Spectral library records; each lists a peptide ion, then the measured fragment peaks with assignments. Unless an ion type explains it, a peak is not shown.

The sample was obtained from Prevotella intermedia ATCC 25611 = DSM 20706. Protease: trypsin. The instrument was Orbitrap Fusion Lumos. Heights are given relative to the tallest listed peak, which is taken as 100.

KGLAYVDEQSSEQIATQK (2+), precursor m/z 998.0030
mass=129.102 height=58 assignment=y_1-H2O
mass=136.075 height=34 assignment=immonium Y
mass=171.113 height=43 assignment=int(GL)
mass=230.114 height=30 assignment=int(TQ)
mass=242.150 height=100 assignment=int(QI)
mass=257.162 height=25 assignment=y_2-H2O
mass=258.145 height=45 assignment=y_2-NH3
mass=299.209 height=25 assignment=b_3
mass=370.245 height=59 assignment=b_4
mass=376.220 height=75 assignment=y_3
mass=405.214 height=25 assignment=int(GLAY)
mass=447.257 height=76 assignment=y_4
mass=505.317 height=34 assignment=a_5
mass=533.309 height=42 assignment=b_5
mass=560.343 height=29 assignment=y_5
mass=604.385 height=24 assignment=a_6
mass=632.374 height=63 assignment=b_6
mass=747.402 height=37 assignment=b_7
mass=876.445 height=26 assignment=b_8
mass=989.494 height=49 assignment=precursor-NH3²⁺
mass=991.514 height=35 assignment=y_9
mass=1004.507 height=39 assignment=b_9
mass=1248.610 height=35 assignment=y_11
mass=1307.618 height=32 assignment=b_12
mass=1363.631 height=77 assignment=y_12
mass=1435.677 height=38 assignment=b_13
mass=1462.704 height=28 assignment=y_13
mass=1696.828 height=28 assignment=y_15
Estimated probability: 99%